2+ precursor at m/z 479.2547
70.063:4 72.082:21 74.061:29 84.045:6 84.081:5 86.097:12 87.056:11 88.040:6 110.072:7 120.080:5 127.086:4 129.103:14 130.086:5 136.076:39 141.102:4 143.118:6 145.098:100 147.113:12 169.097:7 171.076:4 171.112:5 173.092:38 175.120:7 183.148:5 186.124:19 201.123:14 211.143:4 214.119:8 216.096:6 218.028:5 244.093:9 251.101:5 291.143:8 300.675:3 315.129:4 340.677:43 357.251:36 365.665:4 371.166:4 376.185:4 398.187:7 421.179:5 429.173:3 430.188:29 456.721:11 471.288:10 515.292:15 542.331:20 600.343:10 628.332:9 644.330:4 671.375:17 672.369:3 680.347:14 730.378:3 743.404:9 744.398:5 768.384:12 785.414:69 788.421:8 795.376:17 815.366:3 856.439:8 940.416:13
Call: TANEANPLK (confident)
Modifications: none
Formula: C40H68N12O15
Calculated monoisotopic mass: 956.4927 Da
Intensity explained: 51%
Bond coverage: 6 of 8
From protein: Transcription initiation factor TFIID subunit 9B (TAF9B, Q9HBM6)
Position in protein: 231-239
Species: Homo sapiens
Observed mass: 956.495 Da
Order taken from the database: T1-A2, P7-L8
What each peak is: 147.11: y1, 357.25: y3, 471.29: y4, 542.33: y5, 671.38: y6, 785.41: y7, 173.09: b2, 129.10: y1-H2O, 130.09: y1-NH3, 768.38: y7-NH3, 74.06: a1, 145.10: a2, 183.15: internal PL-CO, 211.14: internal PL, 216.10: internal NE-CO, 244.09: internal NE, 315.13: internal ANE, 429.17: internal NEAN, 84.05: imm(E-H2O), 84.08: imm(K-NH3), 86.10: imm(L/I), 87.06: imm(N)

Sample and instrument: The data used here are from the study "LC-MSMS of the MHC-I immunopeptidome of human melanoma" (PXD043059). Sample species: Homo sapiens. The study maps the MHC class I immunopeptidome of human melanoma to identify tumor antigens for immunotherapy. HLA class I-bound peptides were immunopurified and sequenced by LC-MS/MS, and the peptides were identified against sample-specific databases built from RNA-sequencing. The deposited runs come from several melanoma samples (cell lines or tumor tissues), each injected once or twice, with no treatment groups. Conditions of this sample: extract: MHC class I immunoprecipitated peptides. The spectra come from peptides that were not subjected to protease digestion. Analysis was carried out on orbitrap.